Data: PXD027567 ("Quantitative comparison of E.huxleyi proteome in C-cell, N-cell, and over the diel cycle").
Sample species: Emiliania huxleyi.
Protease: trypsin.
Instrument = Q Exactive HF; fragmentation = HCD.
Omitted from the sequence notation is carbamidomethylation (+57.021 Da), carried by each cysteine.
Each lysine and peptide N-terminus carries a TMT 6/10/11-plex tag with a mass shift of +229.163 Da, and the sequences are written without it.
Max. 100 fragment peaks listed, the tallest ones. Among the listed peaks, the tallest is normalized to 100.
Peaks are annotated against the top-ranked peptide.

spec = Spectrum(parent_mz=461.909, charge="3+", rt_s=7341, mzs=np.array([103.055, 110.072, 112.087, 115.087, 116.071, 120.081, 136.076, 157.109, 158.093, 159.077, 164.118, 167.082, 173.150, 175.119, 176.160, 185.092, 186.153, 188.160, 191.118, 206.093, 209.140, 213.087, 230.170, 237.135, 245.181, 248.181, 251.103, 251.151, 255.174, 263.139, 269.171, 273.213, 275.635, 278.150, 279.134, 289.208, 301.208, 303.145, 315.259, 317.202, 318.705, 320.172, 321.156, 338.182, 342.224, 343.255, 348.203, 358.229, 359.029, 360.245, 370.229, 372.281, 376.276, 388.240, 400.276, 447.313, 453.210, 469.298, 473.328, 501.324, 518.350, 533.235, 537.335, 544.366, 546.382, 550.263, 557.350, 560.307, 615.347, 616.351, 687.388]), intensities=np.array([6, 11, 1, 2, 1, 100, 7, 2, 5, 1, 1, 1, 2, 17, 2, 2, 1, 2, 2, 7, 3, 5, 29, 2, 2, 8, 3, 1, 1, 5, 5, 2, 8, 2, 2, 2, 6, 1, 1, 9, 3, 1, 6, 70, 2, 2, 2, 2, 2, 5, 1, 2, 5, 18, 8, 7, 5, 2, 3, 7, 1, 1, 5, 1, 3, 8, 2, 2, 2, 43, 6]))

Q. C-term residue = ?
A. The residue is arginine (R).

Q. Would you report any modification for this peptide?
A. No reportable modification.

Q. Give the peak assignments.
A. 175.119 y(1) | 338.182 y(2) | 453.210 y(3) | 550.263 y(4) | 275.635 y(4)^2 | 317.202 b(1) | 388.240 b(2) | 501.324 b(3) | 616.351 b(4) | 687.388 b(5) | 157.109 y(1)-H2O | 158.093 y(1)-NH3 | 320.172 y(2)-H2O | 321.156 y(2)-NH3 | 533.235 y(4)-NH3 | 370.229 b(2)-H2O | 289.208 a(1) | 360.245 a(2) | 473.328 a(3) | 185.092 int. PD-CO | 213.087 int. PD | 112.087 imm. R-NH3 | 120.081 imm. F | 136.076 imm. Y | 230.170 tag ion

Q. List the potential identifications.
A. {"SAIDAFPDYR": "99%"}